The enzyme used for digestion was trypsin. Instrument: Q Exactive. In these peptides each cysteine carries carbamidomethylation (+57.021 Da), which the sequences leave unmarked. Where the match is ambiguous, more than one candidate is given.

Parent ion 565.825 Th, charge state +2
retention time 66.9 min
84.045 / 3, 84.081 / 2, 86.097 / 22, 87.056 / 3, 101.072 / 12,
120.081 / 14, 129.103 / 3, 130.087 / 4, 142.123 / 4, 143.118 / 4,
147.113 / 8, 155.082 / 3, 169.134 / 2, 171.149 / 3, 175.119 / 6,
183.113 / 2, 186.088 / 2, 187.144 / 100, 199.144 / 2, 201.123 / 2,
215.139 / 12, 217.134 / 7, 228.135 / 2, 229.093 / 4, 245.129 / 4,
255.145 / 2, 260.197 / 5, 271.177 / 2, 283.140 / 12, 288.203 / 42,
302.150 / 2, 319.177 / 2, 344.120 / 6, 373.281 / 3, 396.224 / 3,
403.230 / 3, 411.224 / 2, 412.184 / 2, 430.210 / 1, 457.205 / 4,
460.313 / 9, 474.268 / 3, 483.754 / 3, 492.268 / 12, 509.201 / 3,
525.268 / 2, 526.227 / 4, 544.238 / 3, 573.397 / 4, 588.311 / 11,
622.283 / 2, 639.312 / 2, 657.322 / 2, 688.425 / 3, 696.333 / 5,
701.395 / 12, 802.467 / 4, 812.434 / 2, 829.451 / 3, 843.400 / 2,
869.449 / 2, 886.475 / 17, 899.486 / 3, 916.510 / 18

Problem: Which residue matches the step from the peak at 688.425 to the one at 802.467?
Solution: They sit 114.042 apart, and that matches asparagine (N) (residue mass 114.043).

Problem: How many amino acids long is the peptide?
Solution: Length: 10 residues.

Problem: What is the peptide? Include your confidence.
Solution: TINNDISLIK
Match probability: 99%

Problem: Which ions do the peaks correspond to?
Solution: 147.113: y1; 260.197: y2; 373.281: y3; 460.313: y4; 573.397: y5; 688.425: y6; 802.467: y7; 916.510: y8; 215.139: b2; 129.103: y1-H2O; 130.087: y1-NH3; 899.486: y8-NH3; 187.144: a2; 183.113: internal IS-H2O; 201.123: internal IS; 228.135: internal IN; 229.093: internal NN; 344.120: internal NND; 457.205: internal INND; 84.081: imm(K-NH3); 86.097: imm(L/I); 87.056: imm(N)
Likely also present: FPGQLNADLR/2 at m/z 565.80, with 175.119: y1; 245.129: b2; 288.203: y2; 302.150: b3; 403.230: y3; 430.210: b4; 474.268: y4; 588.311: y5; 701.395: y6; 829.451: y7; 843.400: b8; 886.475: y8